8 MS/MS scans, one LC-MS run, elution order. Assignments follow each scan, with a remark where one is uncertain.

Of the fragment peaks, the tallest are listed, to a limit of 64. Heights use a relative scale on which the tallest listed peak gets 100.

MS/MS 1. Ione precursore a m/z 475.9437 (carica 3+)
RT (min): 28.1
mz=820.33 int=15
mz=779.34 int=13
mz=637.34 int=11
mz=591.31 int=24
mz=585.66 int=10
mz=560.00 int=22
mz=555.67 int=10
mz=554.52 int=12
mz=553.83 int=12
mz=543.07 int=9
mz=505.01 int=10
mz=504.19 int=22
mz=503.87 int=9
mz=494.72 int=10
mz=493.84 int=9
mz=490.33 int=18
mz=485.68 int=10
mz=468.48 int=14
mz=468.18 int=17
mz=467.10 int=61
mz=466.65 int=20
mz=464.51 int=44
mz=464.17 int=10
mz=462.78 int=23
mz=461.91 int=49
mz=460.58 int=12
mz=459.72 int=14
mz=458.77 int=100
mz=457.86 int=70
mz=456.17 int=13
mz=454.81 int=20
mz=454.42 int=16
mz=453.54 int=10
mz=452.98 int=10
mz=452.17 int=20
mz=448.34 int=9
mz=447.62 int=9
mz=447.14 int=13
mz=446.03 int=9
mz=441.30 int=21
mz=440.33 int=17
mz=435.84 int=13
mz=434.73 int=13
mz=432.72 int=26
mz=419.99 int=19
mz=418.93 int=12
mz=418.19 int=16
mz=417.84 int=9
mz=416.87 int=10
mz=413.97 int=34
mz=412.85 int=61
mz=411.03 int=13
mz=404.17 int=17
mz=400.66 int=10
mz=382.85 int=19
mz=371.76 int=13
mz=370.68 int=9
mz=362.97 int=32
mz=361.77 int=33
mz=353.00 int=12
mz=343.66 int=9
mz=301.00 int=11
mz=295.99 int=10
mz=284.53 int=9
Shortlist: not identified

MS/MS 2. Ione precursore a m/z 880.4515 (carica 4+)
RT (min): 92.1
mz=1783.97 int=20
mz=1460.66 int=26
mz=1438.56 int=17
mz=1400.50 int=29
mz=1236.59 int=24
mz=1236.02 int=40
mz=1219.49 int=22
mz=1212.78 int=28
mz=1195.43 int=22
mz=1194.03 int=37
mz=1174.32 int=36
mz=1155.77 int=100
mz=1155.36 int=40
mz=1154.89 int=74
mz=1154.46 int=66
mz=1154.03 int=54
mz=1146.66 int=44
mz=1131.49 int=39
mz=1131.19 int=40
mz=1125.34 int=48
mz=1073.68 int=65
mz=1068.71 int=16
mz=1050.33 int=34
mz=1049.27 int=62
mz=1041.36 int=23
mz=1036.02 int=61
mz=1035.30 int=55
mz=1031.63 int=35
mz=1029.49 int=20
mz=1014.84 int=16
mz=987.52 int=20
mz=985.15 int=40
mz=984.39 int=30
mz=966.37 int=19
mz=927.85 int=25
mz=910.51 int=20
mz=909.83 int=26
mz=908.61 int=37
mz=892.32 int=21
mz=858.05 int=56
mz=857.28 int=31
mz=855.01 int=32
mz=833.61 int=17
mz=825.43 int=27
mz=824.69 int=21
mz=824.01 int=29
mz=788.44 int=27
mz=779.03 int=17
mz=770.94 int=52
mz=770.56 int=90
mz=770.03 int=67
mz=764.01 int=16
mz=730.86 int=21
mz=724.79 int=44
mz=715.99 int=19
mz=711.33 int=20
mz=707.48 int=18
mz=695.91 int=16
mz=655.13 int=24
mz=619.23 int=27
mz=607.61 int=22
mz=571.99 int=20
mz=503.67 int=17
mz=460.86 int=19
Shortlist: no confident match

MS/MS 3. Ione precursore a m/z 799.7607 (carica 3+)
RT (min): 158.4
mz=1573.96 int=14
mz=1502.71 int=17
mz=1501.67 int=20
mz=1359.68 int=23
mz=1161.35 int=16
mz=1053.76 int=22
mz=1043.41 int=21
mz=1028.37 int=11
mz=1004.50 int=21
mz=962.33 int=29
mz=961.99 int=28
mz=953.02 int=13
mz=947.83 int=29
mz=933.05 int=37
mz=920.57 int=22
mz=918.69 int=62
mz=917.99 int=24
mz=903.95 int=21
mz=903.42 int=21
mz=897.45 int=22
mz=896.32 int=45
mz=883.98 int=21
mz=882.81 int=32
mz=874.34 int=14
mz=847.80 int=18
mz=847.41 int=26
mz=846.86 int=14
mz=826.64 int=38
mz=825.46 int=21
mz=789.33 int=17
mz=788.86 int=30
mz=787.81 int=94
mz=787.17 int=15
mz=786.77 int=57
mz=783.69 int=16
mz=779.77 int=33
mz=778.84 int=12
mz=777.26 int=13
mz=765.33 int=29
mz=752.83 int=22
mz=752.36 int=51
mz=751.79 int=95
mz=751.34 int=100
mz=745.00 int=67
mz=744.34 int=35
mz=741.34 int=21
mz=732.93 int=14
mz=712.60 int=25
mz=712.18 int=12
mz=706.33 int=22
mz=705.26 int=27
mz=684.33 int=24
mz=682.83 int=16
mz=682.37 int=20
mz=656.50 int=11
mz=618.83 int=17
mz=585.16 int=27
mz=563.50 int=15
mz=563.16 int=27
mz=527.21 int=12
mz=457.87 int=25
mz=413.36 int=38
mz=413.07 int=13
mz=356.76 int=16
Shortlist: no peptide assigned

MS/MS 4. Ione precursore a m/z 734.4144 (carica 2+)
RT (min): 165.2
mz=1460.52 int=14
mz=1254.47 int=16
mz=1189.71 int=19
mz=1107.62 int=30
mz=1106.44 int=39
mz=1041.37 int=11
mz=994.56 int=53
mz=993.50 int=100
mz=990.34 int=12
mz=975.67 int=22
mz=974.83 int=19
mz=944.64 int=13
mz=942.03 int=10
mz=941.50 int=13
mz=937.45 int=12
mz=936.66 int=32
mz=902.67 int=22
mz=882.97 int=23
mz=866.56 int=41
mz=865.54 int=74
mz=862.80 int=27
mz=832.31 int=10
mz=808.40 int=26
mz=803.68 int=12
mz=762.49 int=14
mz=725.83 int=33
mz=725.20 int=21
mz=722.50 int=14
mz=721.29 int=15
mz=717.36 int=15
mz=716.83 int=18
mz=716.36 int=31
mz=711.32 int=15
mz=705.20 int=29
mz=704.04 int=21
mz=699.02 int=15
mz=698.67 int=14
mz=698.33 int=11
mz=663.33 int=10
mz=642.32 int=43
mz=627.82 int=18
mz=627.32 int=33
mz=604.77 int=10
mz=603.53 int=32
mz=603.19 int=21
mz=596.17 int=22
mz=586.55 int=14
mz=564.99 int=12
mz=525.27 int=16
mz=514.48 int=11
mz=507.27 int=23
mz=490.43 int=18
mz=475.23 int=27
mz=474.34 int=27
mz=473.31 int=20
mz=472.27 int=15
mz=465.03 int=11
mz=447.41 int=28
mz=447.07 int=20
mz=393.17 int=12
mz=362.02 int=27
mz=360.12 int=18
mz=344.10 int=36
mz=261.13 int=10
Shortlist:
1. ITFIGAGSTIFVKN (99%)
Modified residues: none | Calculated monoisotopic mass: 1466.8133 Da | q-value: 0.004 | Species: Escherichia coli | Cleavage: one end was not made by the enzyme
Annotation:
261.13  y2
344.10  b3-H2O
360.12  y3
362.02  b3
447.41  a4
475.23  b4
507.27  y4
603.53  b6
627.32  y12(2+)
642.32  b7-H2O
721.29  y6
725.83  precursor-H2O(2+)
808.40  y7
865.54  y8
866.56  y8 iso1
936.66  y9
993.50  y10
994.56  y10 iso1
1106.44  y11
1107.62  y11 iso1
1189.71  b12-H2O

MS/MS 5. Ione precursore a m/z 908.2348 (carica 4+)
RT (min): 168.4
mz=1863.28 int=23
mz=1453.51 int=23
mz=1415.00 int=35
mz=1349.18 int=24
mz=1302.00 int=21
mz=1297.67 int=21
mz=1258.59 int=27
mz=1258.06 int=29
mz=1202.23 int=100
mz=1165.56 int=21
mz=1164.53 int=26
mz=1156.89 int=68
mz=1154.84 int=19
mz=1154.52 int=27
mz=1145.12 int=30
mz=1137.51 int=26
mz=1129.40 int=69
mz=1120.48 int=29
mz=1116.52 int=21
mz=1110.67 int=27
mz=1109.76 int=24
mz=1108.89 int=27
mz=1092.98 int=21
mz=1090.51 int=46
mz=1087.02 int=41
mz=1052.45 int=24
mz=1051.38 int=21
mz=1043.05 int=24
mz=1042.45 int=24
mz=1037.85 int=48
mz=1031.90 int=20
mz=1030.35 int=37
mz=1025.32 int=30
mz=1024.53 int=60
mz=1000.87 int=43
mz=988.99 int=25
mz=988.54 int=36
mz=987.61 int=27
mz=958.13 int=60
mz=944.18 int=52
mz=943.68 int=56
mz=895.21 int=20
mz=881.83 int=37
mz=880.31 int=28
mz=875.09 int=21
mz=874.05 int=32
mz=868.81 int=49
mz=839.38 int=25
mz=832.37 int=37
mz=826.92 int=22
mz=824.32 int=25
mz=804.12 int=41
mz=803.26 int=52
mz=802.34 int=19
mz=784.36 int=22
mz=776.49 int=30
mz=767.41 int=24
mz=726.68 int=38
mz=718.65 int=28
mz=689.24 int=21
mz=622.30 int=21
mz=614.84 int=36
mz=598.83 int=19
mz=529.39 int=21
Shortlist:
1. VAGEALSRPVVSDGLVLIHTSN(deam)GQLQALNEADGAVK (50%)
2. VAGEALSRPVVSDGLVLIHTSNGQLQALN(deam)EADGAVK (15%)
3. VAGEALSRPVVSDGLVLIHTSNGQLQ(deam)ALNEADGAVK (5%)
Annotation for the first candidate:
614.84  y12(2+)
689.24  y7
726.68  b15(2+)
767.41  b8-NH3
784.36  b8
803.26  y8
832.37  b17(2+)
839.38  b25(3+)
987.61  y10
1024.53  b30(3+)
1043.05  b21-NH3(2+) or b21-H2O(2+)
1090.51  y21(2+)
1137.51  b23(2+) or y22-H2O(2+)
1258.06  b25(2+)
1349.18  b27-NH3(2+) or b27-H2O(2+)

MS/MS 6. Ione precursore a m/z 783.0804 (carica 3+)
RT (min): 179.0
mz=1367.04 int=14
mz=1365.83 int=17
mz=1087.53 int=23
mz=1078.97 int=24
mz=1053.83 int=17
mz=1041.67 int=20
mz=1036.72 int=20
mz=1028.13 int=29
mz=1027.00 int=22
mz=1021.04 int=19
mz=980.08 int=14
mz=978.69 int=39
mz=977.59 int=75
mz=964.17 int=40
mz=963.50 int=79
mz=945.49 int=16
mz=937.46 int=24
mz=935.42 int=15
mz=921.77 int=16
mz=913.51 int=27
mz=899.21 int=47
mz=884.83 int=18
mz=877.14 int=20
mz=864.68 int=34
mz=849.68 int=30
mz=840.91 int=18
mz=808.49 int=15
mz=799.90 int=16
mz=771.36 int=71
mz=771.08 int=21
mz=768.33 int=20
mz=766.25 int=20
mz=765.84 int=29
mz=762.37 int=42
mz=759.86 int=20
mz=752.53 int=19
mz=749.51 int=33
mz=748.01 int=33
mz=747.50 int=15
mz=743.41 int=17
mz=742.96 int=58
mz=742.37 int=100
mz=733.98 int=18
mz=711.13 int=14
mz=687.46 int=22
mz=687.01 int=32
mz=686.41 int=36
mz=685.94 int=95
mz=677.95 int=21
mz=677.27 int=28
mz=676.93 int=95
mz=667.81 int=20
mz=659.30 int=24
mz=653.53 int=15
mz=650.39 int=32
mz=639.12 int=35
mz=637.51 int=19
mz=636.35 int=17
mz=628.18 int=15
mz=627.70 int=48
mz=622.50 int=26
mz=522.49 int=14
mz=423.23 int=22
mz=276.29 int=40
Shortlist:
1. DSSLRVPN(deam)GVSGTVIDVQVFTR (70%)
2. DSSLR(cit)VPNGVSGTVIDVQVFTR (15%)
Species: Escherichia coli
Annotation for the first candidate:
276.29  y2
423.23  y3
522.49  y4
636.35  b13(2+)
650.39  y5
676.93  b14-H2O(2+)
685.94  b14(2+)
711.13  y13(2+)
742.37  b15(2+)
749.51  y6
799.90  b16(2+)
849.68  b17(2+)
864.68  y7
913.51  b18(2+)
963.50  b19(2+)
977.59  y8
978.69  y8 iso1
1036.72  b20(2+)
1087.53  b21(2+)

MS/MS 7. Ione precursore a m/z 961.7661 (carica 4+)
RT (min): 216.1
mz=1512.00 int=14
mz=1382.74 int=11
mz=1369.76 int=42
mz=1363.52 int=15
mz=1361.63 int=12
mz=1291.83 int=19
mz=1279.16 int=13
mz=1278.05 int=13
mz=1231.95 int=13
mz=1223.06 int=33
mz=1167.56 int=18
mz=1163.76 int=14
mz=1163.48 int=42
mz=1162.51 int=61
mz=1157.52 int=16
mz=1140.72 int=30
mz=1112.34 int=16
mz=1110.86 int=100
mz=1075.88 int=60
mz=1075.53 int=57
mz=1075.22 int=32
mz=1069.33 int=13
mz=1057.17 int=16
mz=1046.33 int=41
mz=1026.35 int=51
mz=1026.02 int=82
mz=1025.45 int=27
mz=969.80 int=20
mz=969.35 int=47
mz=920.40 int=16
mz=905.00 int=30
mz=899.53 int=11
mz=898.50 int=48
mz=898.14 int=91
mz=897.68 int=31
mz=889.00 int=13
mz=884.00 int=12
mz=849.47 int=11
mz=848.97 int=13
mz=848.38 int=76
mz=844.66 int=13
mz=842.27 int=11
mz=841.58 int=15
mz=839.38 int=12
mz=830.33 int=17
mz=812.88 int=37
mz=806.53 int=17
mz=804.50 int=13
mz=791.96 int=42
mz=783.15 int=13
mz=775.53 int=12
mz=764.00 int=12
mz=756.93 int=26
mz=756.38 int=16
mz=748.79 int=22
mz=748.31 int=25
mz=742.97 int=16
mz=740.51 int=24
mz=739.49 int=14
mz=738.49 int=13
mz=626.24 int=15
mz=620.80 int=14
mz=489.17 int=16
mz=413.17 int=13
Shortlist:
1. VINVIN(deam)GKTDTLLEIAVLPLDSYAKPDIEANYQGR (70%)
2. VIN(deam)VINGKTDTLLEIAVLPLDSYAKPDIEANYQGR (15%)
Annotation for the first candidate:
756.38  b14(2+)
806.53  y14(2+)
812.88  b15(2+)
839.38  b8
848.38  b16(2+)
889.00  b17-H2O(2+) or b25-H2O(3+)
898.14  b17(2+)
920.40  y16(2+)
969.35  y17(2+)
1026.02  y18(2+)
1046.33  b29(3+)
1075.53  y19(2+)
1110.86  y20(2+)
1162.51  y10
1163.48  y10 iso1
1167.56  y21(2+) or y32-H2O(3+)
1231.95  y22(2+)
1278.05  b24(2+)
1361.63  y12
1382.74  b13
1512.00  b14

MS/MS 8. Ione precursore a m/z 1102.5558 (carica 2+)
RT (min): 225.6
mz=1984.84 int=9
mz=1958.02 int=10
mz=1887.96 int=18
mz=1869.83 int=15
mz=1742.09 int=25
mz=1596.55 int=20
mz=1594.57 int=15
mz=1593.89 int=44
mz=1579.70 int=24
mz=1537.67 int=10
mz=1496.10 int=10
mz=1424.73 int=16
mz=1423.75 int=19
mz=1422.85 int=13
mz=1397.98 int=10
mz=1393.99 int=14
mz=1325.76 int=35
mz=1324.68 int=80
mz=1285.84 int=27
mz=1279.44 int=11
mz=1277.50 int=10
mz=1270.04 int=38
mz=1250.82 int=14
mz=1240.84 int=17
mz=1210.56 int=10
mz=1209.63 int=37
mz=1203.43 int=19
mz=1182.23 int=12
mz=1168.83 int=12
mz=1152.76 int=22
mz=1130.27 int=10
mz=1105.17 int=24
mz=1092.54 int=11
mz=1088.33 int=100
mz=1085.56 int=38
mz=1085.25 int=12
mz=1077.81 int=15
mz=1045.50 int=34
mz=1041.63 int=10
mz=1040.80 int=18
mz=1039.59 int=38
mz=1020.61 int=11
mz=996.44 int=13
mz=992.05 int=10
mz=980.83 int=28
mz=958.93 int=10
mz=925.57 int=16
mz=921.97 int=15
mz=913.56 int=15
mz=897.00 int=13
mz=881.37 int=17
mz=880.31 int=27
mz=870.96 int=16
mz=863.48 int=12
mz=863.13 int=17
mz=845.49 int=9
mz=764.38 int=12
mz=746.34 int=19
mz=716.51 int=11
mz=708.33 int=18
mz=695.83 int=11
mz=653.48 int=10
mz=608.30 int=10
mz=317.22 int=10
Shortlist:
1. NSN(deam)FFGLVDGLNFAVQYLGK (85%)
Modified residues: deamidation on N3 | Calculated monoisotopic mass: 2203.0950 Da | Species: Escherichia coli
Annotation:
317.22  y3
608.30  y5
764.38  b7-NH3
863.48  b8-NH3
870.96  y16(2+)
880.31  b8
881.37  b8 iso1
925.57  y8
1039.59  y9
1045.50  y19(2+)
1152.76  y10
1209.63  y11
1210.56  y11 iso1
1279.44  b12
1324.68  y12
1325.76  y12 iso1
1423.75  y13
1424.73  y13 iso1
1579.70  b15-NH3
1593.89  y15
1869.83  b17-H2O
1887.96  y17

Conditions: The sample is from Escherichia coli. The sample: material: cells. Cleaved with trypsin. MS/MS acquired on LTQ Orbitrap Elite. Fragments were measured at unit resolution, so match them within 0.5 m/z.